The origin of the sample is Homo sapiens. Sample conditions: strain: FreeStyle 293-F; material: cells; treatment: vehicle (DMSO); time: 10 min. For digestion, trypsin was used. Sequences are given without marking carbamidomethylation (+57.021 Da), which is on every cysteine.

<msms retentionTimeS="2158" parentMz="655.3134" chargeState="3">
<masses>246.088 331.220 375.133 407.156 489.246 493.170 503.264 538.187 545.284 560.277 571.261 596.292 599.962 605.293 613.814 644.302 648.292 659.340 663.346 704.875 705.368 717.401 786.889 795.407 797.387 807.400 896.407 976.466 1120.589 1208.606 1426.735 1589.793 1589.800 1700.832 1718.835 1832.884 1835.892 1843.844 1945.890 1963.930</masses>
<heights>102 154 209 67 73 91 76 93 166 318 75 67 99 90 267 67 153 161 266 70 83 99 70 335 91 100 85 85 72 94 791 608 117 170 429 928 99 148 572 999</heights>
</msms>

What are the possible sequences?
- MNEYTVHLGSDTLGDRR, 0.99

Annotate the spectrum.
y2 = 331.22, y4 = 503.26, y6 = 717.40, y9 = 976.47, y10²⁺ = 545.28, y11²⁺ = 613.81, y12²⁺ = 663.35, y13 = 1426.74, y14 = 1589.80, y14²⁺ = 795.41, y15 = 1718.84, y16 = 1832.88, b2 = 246.09, b3 = 375.13, b4 = 538.19, y11-H2O = 1208.61, y11-NH3²⁺ = 605.29, y13-H2O²⁺ = 704.88, y13-NH3²⁺ = 705.37, y14-NH3²⁺ = 786.89, y15-H2O = 1700.83, precursor = 1963.93, int(NEY) = 407.16

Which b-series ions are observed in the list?
b2, b3 and b4.

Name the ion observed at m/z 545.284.
m/z 545.284 represents y10²⁺, namely the last 10 residues (LGSDTLGDRR), charge 2+.